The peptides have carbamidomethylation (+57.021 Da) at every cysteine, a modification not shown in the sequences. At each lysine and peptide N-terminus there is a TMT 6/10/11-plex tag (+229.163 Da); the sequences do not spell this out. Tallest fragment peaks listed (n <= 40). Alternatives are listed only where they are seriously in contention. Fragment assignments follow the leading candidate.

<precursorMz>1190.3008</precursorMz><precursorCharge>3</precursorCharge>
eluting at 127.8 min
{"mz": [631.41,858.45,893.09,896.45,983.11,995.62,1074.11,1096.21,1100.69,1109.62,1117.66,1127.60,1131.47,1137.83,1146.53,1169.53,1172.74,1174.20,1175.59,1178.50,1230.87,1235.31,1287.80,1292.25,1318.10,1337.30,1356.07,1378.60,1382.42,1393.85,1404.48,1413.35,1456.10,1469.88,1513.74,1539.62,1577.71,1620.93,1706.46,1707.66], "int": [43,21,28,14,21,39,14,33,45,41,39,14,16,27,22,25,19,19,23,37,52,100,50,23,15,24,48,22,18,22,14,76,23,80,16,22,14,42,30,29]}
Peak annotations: none made
Assignment: unassigned

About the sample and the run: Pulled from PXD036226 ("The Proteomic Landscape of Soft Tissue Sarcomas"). This one is from Homo sapiens. Proteomic profiling of formalin-fixed paraffin-embedded tumour specimens from 321 soft tissue sarcoma patients across 11 histological subtypes, to find molecular subgroups and prognostic signatures. Samples were multiplexed with TMT 11-plex alongside a pooled reference channel and fractionated, so each run holds a mix of patients. Recorded for this sample: material: formalin-fixed paraffin-embedded tumour tissue; clinical group: soft tissue sarcoma; mixed: 10 sarcoma patient samples plus pooled reference; fraction: high-pH fraction 05. The digest was prepared with trypsin. Setup: Orbitrap Fusion Lumos, CID. Fragment tolerance: 0.5 m/z.